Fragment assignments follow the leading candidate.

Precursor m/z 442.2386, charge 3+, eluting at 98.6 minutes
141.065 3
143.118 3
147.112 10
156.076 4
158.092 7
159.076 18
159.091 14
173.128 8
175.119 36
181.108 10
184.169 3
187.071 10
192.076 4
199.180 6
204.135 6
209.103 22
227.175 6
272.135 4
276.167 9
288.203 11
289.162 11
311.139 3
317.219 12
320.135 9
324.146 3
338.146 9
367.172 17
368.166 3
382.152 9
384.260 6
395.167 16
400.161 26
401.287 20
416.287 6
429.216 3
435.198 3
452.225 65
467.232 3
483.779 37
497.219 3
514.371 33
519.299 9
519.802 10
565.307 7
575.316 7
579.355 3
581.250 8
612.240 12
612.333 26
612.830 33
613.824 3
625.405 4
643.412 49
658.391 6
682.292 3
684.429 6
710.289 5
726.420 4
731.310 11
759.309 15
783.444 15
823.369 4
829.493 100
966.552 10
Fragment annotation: 175.119 y1 | 288.203 y2 | 401.287 y3 | 514.371 y4 | 643.412 y5 | 829.493 y6 | 966.552 y7 | 483.779 y7++ | 519.299 y8++ | 612.333 y10++ | 159.076 b2 | 682.292 b6 | 158.092 y1-NH3 | 384.260 y3-NH3 | 625.405 y5-H2O | 141.065 b2-H2O | 181.108 int. AH-CO | 187.071 int. GE | 199.180 int. IL-CO | 209.103 int. AH | 227.175 int. IL | 320.135 int. EAH-H2O | 324.146 int. HW | 338.146 int. EAH | 395.167 int. GEAH | 429.216 int. WEI | 159.091 imm. W | 519.802 y8++ isotope | 612.830 y10++ isotope
Peptide candidates:
  TGEAHWEILLR	99%
Chemical formula: C60H93N17O17; Monoisotopic mass: 1323.6935 Da; Backbone bonds with an ion: 10 of 10; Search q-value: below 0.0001
Another precursor seems to contribute: VGFYVLGK (2+), giving 147.112 y1 | 204.135 y2 | 317.219 y3 | 416.287 y4 | 467.232 b4 | 726.420 y6 | 783.444 y7

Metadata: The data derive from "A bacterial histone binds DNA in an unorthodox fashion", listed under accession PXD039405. Sample details: organism: Bdellovibrio bacteriovorus; material: cells; extract: whole cell extract; method: Q Exactive, HCD, 120 min gradient. Enzyme: trypsin. The fragmentation method was HCD.